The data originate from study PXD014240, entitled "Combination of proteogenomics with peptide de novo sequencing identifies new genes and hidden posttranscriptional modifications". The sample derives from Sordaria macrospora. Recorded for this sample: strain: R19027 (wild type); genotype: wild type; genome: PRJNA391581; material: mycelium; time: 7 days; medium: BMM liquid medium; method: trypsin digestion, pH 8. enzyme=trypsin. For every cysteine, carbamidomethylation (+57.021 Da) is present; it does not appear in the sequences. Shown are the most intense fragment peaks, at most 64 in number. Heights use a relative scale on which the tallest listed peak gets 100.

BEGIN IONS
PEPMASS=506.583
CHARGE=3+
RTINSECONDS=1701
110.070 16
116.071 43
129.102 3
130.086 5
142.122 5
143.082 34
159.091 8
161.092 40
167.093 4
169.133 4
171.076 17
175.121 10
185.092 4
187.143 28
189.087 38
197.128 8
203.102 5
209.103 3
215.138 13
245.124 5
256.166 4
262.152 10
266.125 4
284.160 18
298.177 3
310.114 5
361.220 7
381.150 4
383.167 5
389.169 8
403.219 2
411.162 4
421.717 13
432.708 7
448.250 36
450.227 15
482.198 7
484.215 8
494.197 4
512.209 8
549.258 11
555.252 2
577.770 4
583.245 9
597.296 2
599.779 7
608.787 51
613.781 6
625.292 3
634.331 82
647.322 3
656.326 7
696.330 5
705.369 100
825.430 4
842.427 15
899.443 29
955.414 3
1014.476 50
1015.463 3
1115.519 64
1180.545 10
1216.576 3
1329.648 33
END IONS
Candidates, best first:
1. STLTTDGHAWSVSR 99%
PTMs: none
Formula: C64H100N20O23
Monoisotopic mass: 1516.7270 Da
Explained intensity: 79%
Bond coverage: 12 of 13
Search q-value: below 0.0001
From protein: Glutamine synthetase (SMACR_07837, A0A8S8ZSJ5)
Taxon: Sordaria macrospora
Observed mass: 1516.727 Da
Peptide ends: one end was not made by the enzyme
Residues the ladder does not order: S1-T2
Annotated peaks:
mz,ion
110.07,H immonium
159.09,W immonium
161.09,a2
171.08,b2-H2O
175.12,y1
185.09,int. TT-H2O
187.14,int. TL-CO
189.09,b2
197.13,int. TL-H2O
203.10,int. TT
209.10,int. HA
215.14,int. TL
245.12,y2-NH3
262.15,y2
266.13,int. GHA
284.16,b3-H2O
310.11,int. DGH
361.22,y3
381.15,int. DGHA
403.22,b4
411.16,int. TDGH
421.72,y7 2+
448.25,y4
450.23,y8 2+
549.26,y10-H2O 2+
599.78,y11-H2O 2+
608.79,y11 2+
634.33,y5
656.33,y12-H2O 2+
705.37,y6
842.43,y7
899.44,y8
1014.48,y9
1115.52,y10
1216.58,y11
1329.65,y12